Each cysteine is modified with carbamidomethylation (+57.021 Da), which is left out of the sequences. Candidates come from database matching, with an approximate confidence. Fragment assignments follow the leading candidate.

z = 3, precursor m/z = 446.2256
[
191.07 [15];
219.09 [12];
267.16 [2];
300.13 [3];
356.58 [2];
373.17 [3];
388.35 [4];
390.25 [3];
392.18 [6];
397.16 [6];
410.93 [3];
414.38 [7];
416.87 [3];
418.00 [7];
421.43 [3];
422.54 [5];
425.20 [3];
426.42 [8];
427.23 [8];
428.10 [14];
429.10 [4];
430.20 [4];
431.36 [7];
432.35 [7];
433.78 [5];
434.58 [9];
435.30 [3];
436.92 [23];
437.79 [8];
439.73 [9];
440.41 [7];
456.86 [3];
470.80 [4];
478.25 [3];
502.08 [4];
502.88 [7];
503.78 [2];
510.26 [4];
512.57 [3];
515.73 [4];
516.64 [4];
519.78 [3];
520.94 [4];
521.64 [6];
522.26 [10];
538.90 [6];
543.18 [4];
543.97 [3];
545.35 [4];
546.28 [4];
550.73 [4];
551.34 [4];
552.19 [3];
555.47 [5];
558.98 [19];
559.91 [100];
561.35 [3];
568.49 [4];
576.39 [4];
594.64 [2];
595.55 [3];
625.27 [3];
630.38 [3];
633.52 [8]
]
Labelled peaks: y(3) at 397.16 | y(9)^2 at 559.91 | y(10)^2 at 633.52 | b(2) at 219.09 | a(2) at 191.07
Suggested sequence: AFYRSSDLIQH [99%]
Modified residues: none; Elemental formula: C60H89N17O18; Precursor mass error: -1.6 ppm

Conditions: Sample conditions: run type: standard; material: synthetic tryptic peptide pool. The fragmentation method was CID, and the measurements were made on Orbitrap Fusion ETD. The fragment scans are low resolution (about ±0.5 m/z). These are synthetic peptides, not a digest.